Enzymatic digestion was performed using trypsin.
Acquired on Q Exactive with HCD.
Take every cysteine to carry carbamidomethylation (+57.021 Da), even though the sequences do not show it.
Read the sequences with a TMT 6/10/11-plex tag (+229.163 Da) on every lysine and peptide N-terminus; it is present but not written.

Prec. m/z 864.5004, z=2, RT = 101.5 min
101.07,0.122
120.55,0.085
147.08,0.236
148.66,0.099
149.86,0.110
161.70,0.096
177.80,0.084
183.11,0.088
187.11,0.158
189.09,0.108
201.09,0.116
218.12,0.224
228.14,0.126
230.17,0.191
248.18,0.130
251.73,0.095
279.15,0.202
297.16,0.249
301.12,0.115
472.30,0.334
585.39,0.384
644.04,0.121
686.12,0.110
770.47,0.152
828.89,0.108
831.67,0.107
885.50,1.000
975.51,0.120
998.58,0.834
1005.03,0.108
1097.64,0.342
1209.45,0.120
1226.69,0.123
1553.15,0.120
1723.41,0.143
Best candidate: LEIGQDLVQVSVAQ
Match probability: 0.99
Modified residues: only the fixed ones
Theoretical neutral mass: 1726.9668 Da
Share of listed intensity explained: 63%
Bond coverage: 8 of 13
Protein: Collagen alpha-3(VI) chain (Col6a3, E9PWQ3)
Neutral mass: 1726.986 Da
Termini: one end was not made by the enzyme
Order not fixed by the main ion series: L1-E2, G4-Q5, Q9-V12
Fragment assignments: 101.07 is Q immonium, 147.08 is y1, 187.11 is internal VS, 201.09 is y2-NH3, 218.12 is y2, 228.14 is internal VQ, 230.17 is whole tag, 301.12 is internal GQD, 472.30 is b2, 585.39 is b3, 770.47 is b5, 885.50 is b6, 998.58 is b7, 1097.64 is b8